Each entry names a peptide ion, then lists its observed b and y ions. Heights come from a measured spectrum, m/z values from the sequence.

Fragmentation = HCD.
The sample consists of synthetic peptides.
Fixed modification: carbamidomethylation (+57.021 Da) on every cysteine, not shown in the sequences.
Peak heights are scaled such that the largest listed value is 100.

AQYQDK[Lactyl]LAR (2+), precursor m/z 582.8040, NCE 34
mass 175.119; abundance 14; ion y1 / mass 200.103; abundance 40; ion b2 / mass 246.156; abundance 11; ion y2 / mass 359.240; abundance 8; ion y3 / mass 363.166; abundance 4; ion b3 /
mass 401.725; abundance 1; ion y6(2+) / mass 483.256; abundance 3; ion y7(2+) / mass 559.356; abundance 20; ion y4 / mass 674.383; abundance 34; ion y5 / mass 802.442; abundance 37; ion y6 /
mass 965.505; abundance 100; ion y7 / mass 1093.564; abundance 1; ion y8

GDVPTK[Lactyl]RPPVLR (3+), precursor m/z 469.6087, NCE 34
mass 173.056; abundance 5; ion b2 / mass 175.119; abundance 19; ion y1 / mass 272.124; abundance 2; ion b3 / mass 288.203; abundance 2; ion y2 / mass 291.192; abundance 2; ion y5(2+) /
mass 369.243; abundance 2; ion y6(2+) / mass 387.271; abundance 1; ion y3 / mass 469.301; abundance 10; ion y7(2+) / mass 470.225; abundance 3; ion b5 / mass 484.324; abundance 2; ion y4 /
mass 519.825; abundance 28; ion y8(2+) / mass 568.351; abundance 100; ion y9(2+) / mass 581.377; abundance 17; ion y5 / mass 617.885; abundance 7; ion y10(2+)

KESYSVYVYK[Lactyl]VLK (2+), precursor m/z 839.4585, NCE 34
mass 147.113; abundance 83; ion y1 / mass 258.145; abundance 66; ion b2 / mass 260.197; abundance 96; ion y2 / mass 345.177; abundance 27; ion b3 / mass 359.265; abundance 58; ion y3 /
mass 508.240; abundance 26; ion b4 / mass 559.381; abundance 74; ion y4 / mass 595.272; abundance 11; ion b5 / mass 694.341; abundance 33; ion b6 / mass 722.445; abundance 97; ion y5 /
mass 821.513; abundance 40; ion y6 / mass 857.404; abundance 30; ion b7 / mass 956.472; abundance 54; ion b8 / mass 984.576; abundance 100; ion y7 / mass 1083.645; abundance 37; ion y8 /
mass 1119.536; abundance 54; ion b9 / mass 1170.677; abundance 86; ion y9 / mass 1319.652; abundance 42; ion b10 / mass 1333.740; abundance 32; ion y10 / mass 1418.720; abundance 17; ion b11 /
mass 1420.772; abundance 81; ion y11 / mass 1531.804; abundance 11; ion b12 / mass 1549.815; abundance 37; ion y12

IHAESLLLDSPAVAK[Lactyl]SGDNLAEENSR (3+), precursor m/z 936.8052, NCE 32
mass 175.119; abundance 28; ion y1 / mass 226.119; abundance 6; ion b4(2+) / mass 251.150; abundance 39; ion b2 / mass 253.122; abundance 3; ion y4(2+) / mass 262.151; abundance 17; ion y2 /
mass 322.187; abundance 9; ion b3 / mass 376.194; abundance 50; ion y3 / mass 382.719; abundance 2; ion b7(2+) / mass 451.230; abundance 13; ion b4 / mass 505.237; abundance 36; ion y4 /
mass 538.262; abundance 11; ion b5 / mass 540.290; abundance 8; ion b10(2+) / mass 588.817; abundance 6; ion b11(2+) / mass 624.335; abundance 8; ion b12(2+) / mass 634.279; abundance 61; ion y5 /
mass 651.346; abundance 42; ion b6 / mass 673.869; abundance 3; ion b13(2+) / mass 696.323; abundance 6; ion y12(2+) / mass 705.316; abundance 65; ion y6 / mass 764.430; abundance 47; ion b7 /
mass 781.376; abundance 9; ion y14(2+) / mass 809.446; abundance 2; ion b15(2+) / mass 818.400; abundance 11; ion y7 / mass 865.421; abundance 15; ion y16(2+) / mass 877.514; abundance 28; ion b8 /
mass 908.937; abundance 2; ion y17(2+) / mass 932.443; abundance 20; ion y8 / mass 992.541; abundance 53; ion b9 / mass 996.008; abundance 3; ion b19(2+) / mass 1047.470; abundance 9; ion y9 /
mass 1052.550; abundance 2; ion b20(2+) / mass 1079.573; abundance 24; ion b10 / mass 1104.492; abundance 64; ion y10 / mass 1179.593; abundance 3; ion y22(2+) / mass 1191.524; abundance 100; ion y11 /
mass 1247.663; abundance 20; ion b12 / mass 1346.731; abundance 3; ion b13 / mass 1391.640; abundance 18; ion y12 / mass 1417.769; abundance 12; ion b14 / mass 1462.677; abundance 30; ion y13 /
mass 1617.885; abundance 2; ion b15

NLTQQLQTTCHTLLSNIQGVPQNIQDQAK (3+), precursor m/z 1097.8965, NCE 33
mass 147.113; abundance 2; ion y1 / mass 218.150; abundance 2; ion y2 / mass 228.134; abundance 16; ion b2 / mass 329.182; abundance 9; ion b3 / mass 346.208; abundance 6; ion y3 /
mass 457.241; abundance 3; ion b4 / mass 461.235; abundance 9; ion y4 / mass 521.270; abundance 11; ion y9(2+) / mass 585.299; abundance 4; ion b5 / mass 589.294; abundance 11; ion y5 /
mass 663.344; abundance 1; ion y12(2+) / mass 698.383; abundance 4; ion b6 / mass 702.378; abundance 5; ion y6 / mass 713.841; abundance 1; ion b12(2+) / mass 770.383; abundance 1; ion b13(2+) /
mass 816.421; abundance 11; ion y7 / mass 826.442; abundance 1; ion b7 / mass 826.925; abundance 2; ion b14(2+) / mass 927.462; abundance 5; ion b16(2+) / mass 944.480; abundance 2; ion y8 /
mass 984.004; abundance 1; ion b17(2+) / mass 1041.532; abundance 100; ion y9 / mass 1140.601; abundance 3; ion y10 / mass 1197.622; abundance 16; ion y11 / mass 1297.653; abundance 1; ion y23(2+) /
mass 1325.681; abundance 6; ion y12 / mass 1426.674; abundance 4; ion b12 / mass 1438.765; abundance 1; ion y13 / mass 1539.758; abundance 4; ion b13 / mass 1639.840; abundance 4; ion y15 /
mass 1652.842; abundance 3; ion b14 / mass 1739.875; abundance 1; ion b15 / mass 1752.924; abundance 2; ion y16

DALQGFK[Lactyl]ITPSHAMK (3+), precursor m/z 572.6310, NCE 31
mass 147.113; abundance 34; ion y1 / mass 187.071; abundance 82; ion b2 / mass 278.153; abundance 10; ion y2 / mass 300.155; abundance 17; ion b3 / mass 335.671; abundance 8; ion y6(2+) /
mass 349.190; abundance 16; ion y3 / mass 386.195; abundance 7; ion y7(2+) / mass 416.714; abundance 3; ion b7(2+) / mass 428.214; abundance 8; ion b4 / mass 473.256; abundance 2; ion b8(2+) /
mass 485.235; abundance 1; ion b5 / mass 486.249; abundance 20; ion y4 / mass 523.779; abundance 7; ion b9(2+) / mass 542.795; abundance 11; ion y9(2+) / mass 616.329; abundance 4; ion y10(2+) /
mass 632.304; abundance 7; ion b6 / mass 644.840; abundance 11; ion y11(2+) / mass 670.334; abundance 85; ion y6 / mass 708.869; abundance 5; ion y12(2+) / mass 765.411; abundance 3; ion y13(2+) /
mass 771.382; abundance 100; ion y7 / mass 785.390; abundance 37; ion b14(2+) / mass 832.420; abundance 4; ion b7 / mass 884.466; abundance 66; ion y8 / mass 1084.582; abundance 10; ion y9 /
mass 1231.650; abundance 3; ion y10 / mass 1288.672; abundance 9; ion y11

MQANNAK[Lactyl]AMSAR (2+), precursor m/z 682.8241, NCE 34
mass 175.119; abundance 15; ion y1 / mass 246.156; abundance 5; ion y2 / mass 260.106; abundance 40; ion b2 / mass 331.143; abundance 11; ion b3 / mass 333.188; abundance 16; ion y3 /
mass 368.195; abundance 1; ion y6(2+) / mass 403.713; abundance 1; ion y7(2+) / mass 445.186; abundance 2; ion b4 / mass 460.735; abundance 1; ion y8(2+) / mass 464.229; abundance 17; ion y4 /
mass 535.266; abundance 42; ion y5 / mass 559.229; abundance 1; ion b5 / mass 630.266; abundance 2; ion b6 / mass 735.382; abundance 39; ion y6 / mass 806.419; abundance 30; ion y7 /
mass 920.462; abundance 27; ion y8 / mass 1034.505; abundance 44; ion y9 / mass 1105.542; abundance 100; ion y10 / mass 1233.600; abundance 6; ion y11

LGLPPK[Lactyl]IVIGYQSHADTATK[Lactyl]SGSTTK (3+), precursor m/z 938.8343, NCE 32
mass 147.113; abundance 45; ion y1 / mass 171.113; abundance 44; ion b2 / mass 248.160; abundance 11; ion y2 / mass 284.197; abundance 18; ion b3 / mass 349.208; abundance 15; ion y3 /
mass 381.250; abundance 4; ion b4 / mass 436.240; abundance 41; ion y4 / mass 493.262; abundance 40; ion y5 / mass 502.331; abundance 11; ion b9(2+) / mass 580.294; abundance 43; ion y6 /
mass 678.419; abundance 6; ion b6 / mass 688.836; abundance 25; ion y13(2+) / mass 780.410; abundance 46; ion y7 / mass 788.448; abundance 21; ion b14(2+) / mass 791.503; abundance 9; ion b7 /
mass 890.571; abundance 5; ion b8 / mass 906.424; abundance 65; ion y17(2+) / mass 952.495; abundance 34; ion y9 / mass 962.966; abundance 18; ion y18(2+) / mass 1012.500; abundance 29; ion y19(2+) /
mass 1053.542; abundance 34; ion y10 / mass 1069.042; abundance 33; ion y20(2+) / mass 1168.569; abundance 28; ion y11 / mass 1169.100; abundance 10; ion y21(2+) / mass 1217.627; abundance 42; ion y22(2+) /
mass 1233.647; abundance 7; ion b23(2+) / mass 1239.606; abundance 19; ion y12 / mass 1266.153; abundance 100; ion y23(2+) / mass 1376.665; abundance 8; ion y13 / mass 1463.697; abundance 13; ion y14 /
mass 1811.841; abundance 3; ion y17